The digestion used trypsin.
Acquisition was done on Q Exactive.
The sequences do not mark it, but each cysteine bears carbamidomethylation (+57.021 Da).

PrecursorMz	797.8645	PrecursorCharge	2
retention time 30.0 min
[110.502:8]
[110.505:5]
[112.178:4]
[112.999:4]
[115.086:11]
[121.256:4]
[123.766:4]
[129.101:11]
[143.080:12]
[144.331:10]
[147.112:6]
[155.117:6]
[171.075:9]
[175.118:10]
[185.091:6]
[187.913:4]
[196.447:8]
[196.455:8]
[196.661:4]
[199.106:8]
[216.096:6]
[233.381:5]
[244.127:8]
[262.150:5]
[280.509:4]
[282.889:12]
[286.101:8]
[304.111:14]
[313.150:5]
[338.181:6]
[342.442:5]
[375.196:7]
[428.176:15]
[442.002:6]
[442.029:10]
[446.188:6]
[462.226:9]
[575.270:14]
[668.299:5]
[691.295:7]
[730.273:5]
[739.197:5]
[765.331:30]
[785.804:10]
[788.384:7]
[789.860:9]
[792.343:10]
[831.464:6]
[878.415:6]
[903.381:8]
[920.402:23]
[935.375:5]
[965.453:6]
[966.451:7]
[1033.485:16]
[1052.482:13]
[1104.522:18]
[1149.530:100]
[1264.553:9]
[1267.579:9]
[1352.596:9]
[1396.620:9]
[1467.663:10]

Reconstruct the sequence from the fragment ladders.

The precursor m/z of 797.8645 at charge 2+ translates to a neutral mass of 1593.714 Da.

y series from the C-terminal end, starting value H2O + H+ (19.018):
y1 175.118: +156.100 = R
y2 262.150: +87.032 = S
y4 462.226: +200.076 = a gap that could be A + E
y? 765.331: +303.105 = a stretch that the mass alone does not identify
y? 878.415: +113.084 = L/I
y? 965.453: +87.038 = S
y? 1052.482: +87.029 = S
y? 1149.530: +97.048 = P
y? 1264.553: +115.023 = D
Going from the last y ion to the whole peptide (MH+): 330.17 = a stretch that the mass alone does not identify

b ladder, starting at 1.007 for a proton, read from the N-terminus:
b2 143.080: +142.073 = a mass that would fit A + A
b3 244.127: +101.047 = T
b5 446.188: +202.061 = a gap that could be A + M, or D + S

Across the two ladders, b 244.127 to the complement of y 1264.553: 87.05 = S

So far the sequence reads [142.073]TSDPSSL[303.105][200.076]SR, with masses in place of the unread parts. Any L could be I.

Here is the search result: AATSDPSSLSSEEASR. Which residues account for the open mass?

142.073 = AA (calculated 142.074)
303.105 = SSE (calculated 303.107)
200.076 = EA (calculated 200.080)
Its calculated mass is 1593.712 Da, and the precursor gives 1593.714.

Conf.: very strong
Fragment assignments:
mz,ion
175.12,y1
262.15,y2
462.23,y4
765.33,y7
878.42,y8
965.45,y9
1052.48,y10
1149.53,y11
575.27,y11^2
1264.55,y12
143.08,b2
244.13,b3
446.19,b5
313.15,b4-H2O
428.18,b5-H2O
115.09,a2
185.09,int(PS)
286.10,int(TSD-H2O)
304.11,int(TSD)
966.45,y9 13C
Likely also present: KAEYALQTGSGDAER (2+), giving y3 375.20, y7 691.30, y8 792.34, y9 920.40, y10 1033.49, y11 1104.52, y12 1267.58, y13 1396.62, y14 1467.66